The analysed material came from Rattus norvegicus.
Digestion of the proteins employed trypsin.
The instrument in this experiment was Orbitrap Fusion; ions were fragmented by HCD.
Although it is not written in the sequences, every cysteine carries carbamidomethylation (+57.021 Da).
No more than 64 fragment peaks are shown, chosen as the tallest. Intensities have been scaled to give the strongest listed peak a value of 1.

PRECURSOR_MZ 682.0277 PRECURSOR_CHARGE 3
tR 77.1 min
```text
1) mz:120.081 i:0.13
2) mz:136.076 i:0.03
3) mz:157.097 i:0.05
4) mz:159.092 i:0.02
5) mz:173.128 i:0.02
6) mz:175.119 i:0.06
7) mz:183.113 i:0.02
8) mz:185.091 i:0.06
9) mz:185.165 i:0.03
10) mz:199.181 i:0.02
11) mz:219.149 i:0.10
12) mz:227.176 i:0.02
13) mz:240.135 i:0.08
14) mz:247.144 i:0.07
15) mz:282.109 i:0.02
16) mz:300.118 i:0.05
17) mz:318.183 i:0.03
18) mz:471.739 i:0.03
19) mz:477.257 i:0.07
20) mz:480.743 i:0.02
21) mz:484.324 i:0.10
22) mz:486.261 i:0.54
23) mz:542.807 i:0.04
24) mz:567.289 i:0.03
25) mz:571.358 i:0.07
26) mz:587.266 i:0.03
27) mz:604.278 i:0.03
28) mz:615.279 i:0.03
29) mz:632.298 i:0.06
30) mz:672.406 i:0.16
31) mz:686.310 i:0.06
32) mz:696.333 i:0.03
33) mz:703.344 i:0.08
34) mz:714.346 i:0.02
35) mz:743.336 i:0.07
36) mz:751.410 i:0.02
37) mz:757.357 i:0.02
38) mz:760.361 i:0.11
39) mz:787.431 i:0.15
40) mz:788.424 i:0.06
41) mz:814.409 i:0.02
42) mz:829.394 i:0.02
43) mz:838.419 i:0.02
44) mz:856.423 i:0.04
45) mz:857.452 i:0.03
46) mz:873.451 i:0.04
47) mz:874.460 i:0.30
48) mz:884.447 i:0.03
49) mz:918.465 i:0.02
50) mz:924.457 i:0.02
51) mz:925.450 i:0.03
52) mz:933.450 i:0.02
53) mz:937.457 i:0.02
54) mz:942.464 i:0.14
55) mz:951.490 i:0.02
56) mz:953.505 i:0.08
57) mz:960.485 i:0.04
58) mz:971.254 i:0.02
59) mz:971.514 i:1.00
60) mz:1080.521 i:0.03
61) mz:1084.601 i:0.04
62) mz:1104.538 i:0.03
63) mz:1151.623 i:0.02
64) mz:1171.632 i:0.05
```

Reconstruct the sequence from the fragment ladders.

The neutral mass is 2043.061 Da for the 3+ precursor at m/z 682.0277.

Beginning at water plus a proton (19.018), read the y ions from the C-terminus:
y1 175.119: +156.101 = R
y 484.324: +309.205 = residues not identified by this step
y 571.358: +87.034 = S
y 672.406: +101.048 = T
y 787.431: +115.025 = D
y 874.460: +87.029 = S
y 971.514: +97.054 = P
y 1084.601: +113.087 = L/I
y 1171.632: +87.031 = S
Difference between MH+ and the last y ion: 872.44 = residues not identified by this step

b ladder as read from the N-terminus, with a proton (1.007) as the base:
b2 247.144: +246.137 = a gap that could be F + V
b3 318.183: +71.039 = A
b 632.298: +314.115 = residues not identified by this step
b 703.344: +71.046 = A
b 760.361: +57.017 = G
b 873.451: +113.090 = L/I
b 960.485: +87.034 = S

That gives {246.137}A{314.115}AGLSLPSDTS{309.205}R; these steps do not settle the rest. I and L are not distinguished.

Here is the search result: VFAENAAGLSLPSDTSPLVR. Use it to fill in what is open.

- VF: calculated 246.137, observed 246.137
- ENA: calculated 314.123, observed 314.115
- PLV: calculated 309.205, observed 309.205
The whole peptide comes to 2043.064 Da, against 2043.061 measured.

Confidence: 99%
Matched peaks: 120.081 [imm(F)], 157.097 [int. PS-CO], 175.119 [y1], 185.091 [int. PS], 219.149 [a2], 247.144 [b2], 282.109 [int. PSD-H2O], 300.118 [int. PSD], 318.183 [b3], 477.257 [y9-H2O++], 484.324 [y4], 486.261 [y9++], 542.807 [y10++], 571.358 [y5], 615.279 [b6-NH3], 632.298 [b6], 672.406 [y6], 686.310 [b7-NH3], 703.344 [b7], 743.336 [b8-NH3], 760.361 [b8], 787.431 [y7], 856.423 [b9-NH3], 873.451 [b9], 874.460 [y8], 942.464 [b10-H2O], 953.505 [y9-H2O], 960.485 [b10], 971.514 [y9], 1084.601 [y10], 1171.632 [y11]